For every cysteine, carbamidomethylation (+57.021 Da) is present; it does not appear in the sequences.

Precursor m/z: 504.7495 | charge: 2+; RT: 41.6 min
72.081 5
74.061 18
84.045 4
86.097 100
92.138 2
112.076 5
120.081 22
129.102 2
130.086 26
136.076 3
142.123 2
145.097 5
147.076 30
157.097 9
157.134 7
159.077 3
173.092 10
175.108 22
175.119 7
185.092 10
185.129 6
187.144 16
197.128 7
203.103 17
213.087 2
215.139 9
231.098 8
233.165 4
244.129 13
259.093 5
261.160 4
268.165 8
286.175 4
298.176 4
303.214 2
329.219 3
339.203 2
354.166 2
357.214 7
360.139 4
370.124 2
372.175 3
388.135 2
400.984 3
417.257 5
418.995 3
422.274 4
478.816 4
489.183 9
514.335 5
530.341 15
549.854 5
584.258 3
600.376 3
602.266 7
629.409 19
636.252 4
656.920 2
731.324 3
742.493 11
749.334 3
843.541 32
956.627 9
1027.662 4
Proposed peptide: TEEEIFLAG
Assignment confidence: fairly confident, 85%
Lower-ranked matches: nothing close
Precursor error: +3.3 ppm; Matched intensity: 41%; Cleavages seen: 6 of 8; Source protein: L-threonine 3-dehydrogenase Tdh (tdh, L7VMY8); Protein positions: 185-193; Observed mass: 1007.484 Da; Order not shown by the fragments: T1-E2, A8-G9
Ion assignments:
- a1, 74.061
- immonium E-H2O, 84.045
- immonium L/I, 86.097
- immonium F, 120.081
- y2, 147.076
- a2, 203.103
- b2-H2O, 213.087
- b2, 231.098
- int. EEI-H2O, 354.166
- b3, 360.139
- int. EEE-H2O, 370.124
- int. EEI, 372.175
- int. EEE, 388.135
- b4, 489.183
- b5-H2O, 584.258
- b5, 602.266
- b6-H2O, 731.324
- b6, 749.334

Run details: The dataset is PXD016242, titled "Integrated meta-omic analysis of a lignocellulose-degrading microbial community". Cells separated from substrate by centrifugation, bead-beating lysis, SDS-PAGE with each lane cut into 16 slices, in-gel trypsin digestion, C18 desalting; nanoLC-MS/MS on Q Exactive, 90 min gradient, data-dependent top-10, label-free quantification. Sample details: organism: SEM1b microbial consortium (Ruminiclostridium thermocellum, Coprothermobacter proteolyticus, Methanothermobacter thermautotrophicus and others); material: cells from culture; medium: spruce cellulose medium; time: 38 h. Cleavage enzyme: trypsin. Setup: Q Exactive, HCD.